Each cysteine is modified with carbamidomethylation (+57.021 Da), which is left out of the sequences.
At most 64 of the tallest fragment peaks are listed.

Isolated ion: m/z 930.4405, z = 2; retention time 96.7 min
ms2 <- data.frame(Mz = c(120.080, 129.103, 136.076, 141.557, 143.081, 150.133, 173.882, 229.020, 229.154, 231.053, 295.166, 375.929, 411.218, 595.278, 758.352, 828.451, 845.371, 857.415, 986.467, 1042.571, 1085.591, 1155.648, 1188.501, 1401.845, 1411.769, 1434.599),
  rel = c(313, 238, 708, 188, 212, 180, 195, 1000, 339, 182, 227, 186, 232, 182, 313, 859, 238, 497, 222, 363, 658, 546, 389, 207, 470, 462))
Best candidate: HTLDQYVESDYTLLY
Confidence: good, 90%
Other contenders: none in contention
Mods: none
Molecular formula: C85H122N18O29
Theoretical neutral mass: 1858.8625 Da
Explained intensity: 31%
Protein's organism: Homo sapiens
Neutral mass: 1858.866 Da
Peptide ends: one end was not made by the enzyme
Marked peaks:
295.166 y2
595.278 b5
758.352 b6
857.415 b7
986.467 b8
1188.501 b10
1434.599 b12-18
136.076 Imm-Y

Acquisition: The sample analysed here came from Homo sapiens. Sample conditions: material: frontal cortex; clinical group: Alzheimer's disease. enzyme=trypsin. Instrument = Orbitrap Eclipse; fragmentation = HCD.